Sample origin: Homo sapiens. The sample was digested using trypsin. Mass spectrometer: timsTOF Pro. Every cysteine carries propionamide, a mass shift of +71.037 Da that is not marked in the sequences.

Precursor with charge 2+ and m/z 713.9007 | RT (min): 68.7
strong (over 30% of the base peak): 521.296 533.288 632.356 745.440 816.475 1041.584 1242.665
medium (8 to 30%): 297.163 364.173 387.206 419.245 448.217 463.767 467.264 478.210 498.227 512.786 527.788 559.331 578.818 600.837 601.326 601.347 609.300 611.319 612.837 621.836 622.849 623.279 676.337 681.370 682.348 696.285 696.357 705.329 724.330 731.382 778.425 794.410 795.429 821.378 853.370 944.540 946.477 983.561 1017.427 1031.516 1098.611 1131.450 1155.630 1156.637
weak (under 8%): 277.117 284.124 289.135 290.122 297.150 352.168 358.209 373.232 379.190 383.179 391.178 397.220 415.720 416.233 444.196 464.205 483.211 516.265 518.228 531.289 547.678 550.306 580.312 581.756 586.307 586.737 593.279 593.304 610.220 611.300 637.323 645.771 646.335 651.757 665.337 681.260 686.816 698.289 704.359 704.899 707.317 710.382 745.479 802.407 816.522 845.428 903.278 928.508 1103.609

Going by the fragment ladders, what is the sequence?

With m/z 713.9007 and charge 2+, the precursor has a neutral mass of 1425.787 Da.

y ladder, read from the C-terminal end, beginning with water plus a proton (19.018):
y? 419.245: +400.227 = an open gap
y? 533.288: +114.043 = N
y? 632.356: +99.068 = V
y? 745.440: +113.084 = L/I
y? 816.475: +71.035 = A
y? 944.540: +128.065 = Q
y? 1041.584: +97.044 = P
y? 1098.611: +57.027 = G
y? 1155.630: +57.019 = G
y? 1242.665: +87.035 = S
Intact peptide (MH+) less the final y ion: 184.13 = a gap (could be A + L/I, in either order)

Series: b; read from: N-terminus; start: a proton (1.007):
b? 611.319: +610.312 = an open gap
b? 682.348: +71.029 = A
b? 795.429: +113.081 = L/I

What the steps support is {184.13}SGGPQALVN{400.227}; they leave the rest open. Leu and Ile weigh the same, so both are written L.

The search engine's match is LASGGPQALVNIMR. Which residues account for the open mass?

- LA: calculated 184.121, observed 184.13
- IMR: calculated 400.226, observed 400.227
Calculated mass 1425.776 Da; observed 1425.787 Da.

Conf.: 99%
Assignments: 419.245 [y3+] | 533.288 [y4+] | 632.356 [y5+] | 745.440 [y6+] | 816.475 [y7+] | 944.540 [y8+] | 1041.584 [y9+] | 521.296 [y9++] | 1098.611 [y10+] | 1155.630 [y11+] | 1242.665 [y12+] | 621.836 [y12++] | 611.319 [b7+] | 682.348 [b8+] | 795.429 [b9+] | 289.135 [y2-NH3+] | 516.265 [y4-NH3+] | 512.786 [y9-NH3++] | 612.837 [y12-H2O++] | 593.304 [b7-H2O+] | 665.337 [b8-NH3+] | 1103.609 [b12-H2O+] | 704.899 [precursor-H2O++] | 1156.637 [y11+ 13C]